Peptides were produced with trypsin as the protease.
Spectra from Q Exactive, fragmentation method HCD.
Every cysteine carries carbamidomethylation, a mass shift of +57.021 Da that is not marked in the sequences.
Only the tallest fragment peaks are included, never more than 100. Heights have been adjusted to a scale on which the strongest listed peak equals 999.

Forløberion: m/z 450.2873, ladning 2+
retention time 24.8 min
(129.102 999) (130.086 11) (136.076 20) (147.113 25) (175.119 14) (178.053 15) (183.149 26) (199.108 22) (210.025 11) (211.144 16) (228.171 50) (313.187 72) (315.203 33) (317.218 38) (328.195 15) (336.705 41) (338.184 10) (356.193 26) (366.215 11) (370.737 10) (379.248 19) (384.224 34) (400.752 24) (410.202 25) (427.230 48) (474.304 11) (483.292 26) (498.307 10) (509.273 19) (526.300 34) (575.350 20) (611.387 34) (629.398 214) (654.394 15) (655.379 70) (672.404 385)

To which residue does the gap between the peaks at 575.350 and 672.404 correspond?
The distance between the peaks is 97.054, which fits the residue mass of proline (P), 97.053.

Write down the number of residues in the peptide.
Residue count: 8.

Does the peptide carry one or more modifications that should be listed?
Modified: yes (citrullination on R5).

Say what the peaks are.
y1 +K 147.11
y3 +AV 317.22
y4 +R(cit) 474.30
y5 +T 575.35
y6 +P 672.40
y6^2 336.71
y7^2 +K 400.75
b2 +VK 228.17
b6 654.39
y1-H2O 129.10
y1-NH3 130.09
y6-NH3 655.38
y6-NH3^2 328.20
b2-NH3 211.14
int(PTR(cit)-H2O) 338.18
int(PTR(cit)) 356.19
int(PTR(cit)A) 427.23
int(PTR(cit)AV) 526.30

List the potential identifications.
VKPTR(cit)AVK [90%]

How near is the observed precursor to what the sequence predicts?
Compared with the calculated m/z (450.2873), the error amounts to +0.1 ppm.

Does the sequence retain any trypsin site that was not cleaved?
No missed cleavages.

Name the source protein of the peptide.
Protein-arginine deiminase type-4 (PADI4, Q9UM07), residues 127 to 134.

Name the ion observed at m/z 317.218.
The peak at m/z 317.218 comes from y3, that is, the last 3 residues (AVK), charge 1+.